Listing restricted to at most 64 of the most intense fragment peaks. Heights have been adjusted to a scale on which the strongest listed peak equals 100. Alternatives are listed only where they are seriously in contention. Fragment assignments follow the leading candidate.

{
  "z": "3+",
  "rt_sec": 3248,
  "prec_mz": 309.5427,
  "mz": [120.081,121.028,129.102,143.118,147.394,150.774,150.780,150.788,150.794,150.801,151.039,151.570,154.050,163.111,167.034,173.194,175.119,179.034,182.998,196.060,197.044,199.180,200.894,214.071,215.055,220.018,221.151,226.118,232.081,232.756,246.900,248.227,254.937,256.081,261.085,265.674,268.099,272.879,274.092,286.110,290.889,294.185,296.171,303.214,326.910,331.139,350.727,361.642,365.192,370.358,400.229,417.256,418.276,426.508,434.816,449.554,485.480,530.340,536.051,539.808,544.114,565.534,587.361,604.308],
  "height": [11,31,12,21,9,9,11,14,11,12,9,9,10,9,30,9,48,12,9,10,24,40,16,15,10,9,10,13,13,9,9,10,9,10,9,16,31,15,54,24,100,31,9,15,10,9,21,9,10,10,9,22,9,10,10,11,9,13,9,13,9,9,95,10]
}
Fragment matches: y1 +R (175.119) | y2 +K (303.214) | y3 +N (417.256) | y4 +I (530.340) | y4++ (265.674) | y5 +G (587.361) | y5++ (294.185) | y6++ +L (350.727) | y3-NH3 (400.229) | a2 (199.180)
Leading candidate: LILGINKR [0.99]
Modifications: none | Molecular formula: C42H79N13O10 | Mass error: -1.1 ppm | Bonds covered: 6 of 7 | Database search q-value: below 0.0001 | Measured neutral mass: 925.606 Da

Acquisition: In terms of species, the sample is from Chlamydomonas reinhardtii. Conditions of this sample: material: soluble secretome of mating gametes; extract: SDS-PAGE gel slice, tryptic digest. The digest was prepared with trypsin. The spectra were recorded on Orbitrap Fusion.